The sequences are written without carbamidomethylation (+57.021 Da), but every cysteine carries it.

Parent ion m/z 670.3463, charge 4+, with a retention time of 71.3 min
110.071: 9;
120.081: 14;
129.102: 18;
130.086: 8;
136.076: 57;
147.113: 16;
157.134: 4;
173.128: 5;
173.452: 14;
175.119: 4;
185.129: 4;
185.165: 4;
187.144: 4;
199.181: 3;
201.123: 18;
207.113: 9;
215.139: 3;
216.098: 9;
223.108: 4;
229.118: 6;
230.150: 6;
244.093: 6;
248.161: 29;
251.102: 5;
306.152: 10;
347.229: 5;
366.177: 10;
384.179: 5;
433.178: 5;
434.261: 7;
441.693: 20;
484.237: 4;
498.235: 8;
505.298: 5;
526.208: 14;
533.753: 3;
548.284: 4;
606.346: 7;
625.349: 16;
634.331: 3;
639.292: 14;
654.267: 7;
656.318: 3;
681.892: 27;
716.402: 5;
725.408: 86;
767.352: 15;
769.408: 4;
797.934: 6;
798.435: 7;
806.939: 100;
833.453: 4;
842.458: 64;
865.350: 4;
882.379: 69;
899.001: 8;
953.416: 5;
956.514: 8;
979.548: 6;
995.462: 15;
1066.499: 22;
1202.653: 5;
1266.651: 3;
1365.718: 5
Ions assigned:
y1 +K	147.113
y2 +T	248.161
y3 +V	347.229
y4 +S	434.261
y5 +A	505.298
y6 +T	606.346
y7 +Y	769.408
y9 +PL	979.548
y11++ +NR	625.349
y12++ +L	681.892
y13++ +S	725.408
y14++ +Y	806.939
y15++ +A	842.458
y16++ +L	899.001
y17++ +D	956.514
b2 +DL	229.118
b3 +H	366.177
b4 +C	526.208
b5 +L	639.292
b6 +Q	767.352
b6++	384.179
b7 +D	882.379
b7++	441.693
b8 +L	995.462
b8++	498.235
b9 +A	1066.499
b9++	533.753
y1-H2O	129.102
y1-NH3	130.086
y2-H2O	230.150
y13-H2O++	716.402
y14-H2O++	797.934
y15-H2O++	833.453
b7-NH3	865.350
b7-NH3++	433.178
a2	201.123
internal LA-CO	157.134
internal LA	185.129
internal QD-CO	216.098
internal YS-CO	223.108
internal QD	244.093
internal YS	251.102
immonium H	110.071
immonium Y	136.076
y14-H2O++ isotope	798.435
Proposed sequence: DLHCLQDLAYSLNRPLYTASVTK
Estimated confidence: confident, 99%
Formula: C118H188N32O37S | Precursor mass error: +1.0 ppm | Share of listed intensity explained: 87% | Cleavages seen: 19 of 22 | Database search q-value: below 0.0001

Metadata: Species in the dataset: Sulfurospirillum multivorans and Sulfurospirillum cavolei NBRC 109482. The sample: material: cells; extract: crude extract, short SDS gel cleanup. The digest was prepared with trypsin. For these measurements the instrument was Orbitrap Fusion and fragmentation was done by HCD.